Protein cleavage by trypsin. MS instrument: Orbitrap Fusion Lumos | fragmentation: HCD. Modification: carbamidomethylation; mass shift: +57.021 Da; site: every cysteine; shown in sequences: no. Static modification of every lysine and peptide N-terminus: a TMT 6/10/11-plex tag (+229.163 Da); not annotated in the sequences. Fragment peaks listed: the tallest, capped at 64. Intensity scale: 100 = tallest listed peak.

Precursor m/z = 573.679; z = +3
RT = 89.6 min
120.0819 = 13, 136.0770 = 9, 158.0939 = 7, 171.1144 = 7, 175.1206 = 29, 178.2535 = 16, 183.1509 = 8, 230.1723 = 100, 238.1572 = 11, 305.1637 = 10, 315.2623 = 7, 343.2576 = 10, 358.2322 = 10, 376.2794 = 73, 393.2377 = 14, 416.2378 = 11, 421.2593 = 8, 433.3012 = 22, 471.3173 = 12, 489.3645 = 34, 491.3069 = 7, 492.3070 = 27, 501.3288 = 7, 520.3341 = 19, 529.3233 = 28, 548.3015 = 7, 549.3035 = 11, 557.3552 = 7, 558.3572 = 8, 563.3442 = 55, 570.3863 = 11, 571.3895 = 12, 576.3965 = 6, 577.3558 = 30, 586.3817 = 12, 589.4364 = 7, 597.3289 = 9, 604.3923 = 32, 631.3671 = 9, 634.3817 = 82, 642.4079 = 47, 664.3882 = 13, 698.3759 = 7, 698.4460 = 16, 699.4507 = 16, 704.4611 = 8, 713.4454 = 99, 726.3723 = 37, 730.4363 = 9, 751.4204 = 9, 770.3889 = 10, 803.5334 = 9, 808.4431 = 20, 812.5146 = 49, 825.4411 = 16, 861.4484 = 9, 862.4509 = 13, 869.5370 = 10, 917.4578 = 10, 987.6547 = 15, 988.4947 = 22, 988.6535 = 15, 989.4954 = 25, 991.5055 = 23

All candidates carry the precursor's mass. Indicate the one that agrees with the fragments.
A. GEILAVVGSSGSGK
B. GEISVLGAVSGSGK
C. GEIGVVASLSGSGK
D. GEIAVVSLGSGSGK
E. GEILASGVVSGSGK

Option A. Matched b and y fragment ions: 12 for A, 7 for B, 7 for C, 7 for D and 9 for E.

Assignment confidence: confident, 99%
Explained peaks: y1 = 376.2794 | y2 = 433.3012 | y3 = 520.3341 | y4 = 577.3558 | y5 = 664.3882 | y6 = 751.4204 | y7 = 808.4431 | b2 = 416.2378 | b3 = 529.3233 | b4 = 642.4079 | b5 = 713.4454 | b6 = 812.5146 | a3 = 501.3288 | cleaved tag = 230.1723
Probably co-isolated: FGYEVFR, 2+, precursor 573.82. Ions: y1 = 175.1206 | y3 = 421.2593 | b3 = 597.3289 | b4 = 726.3723 | y6 = 770.3889 | b5 = 825.4411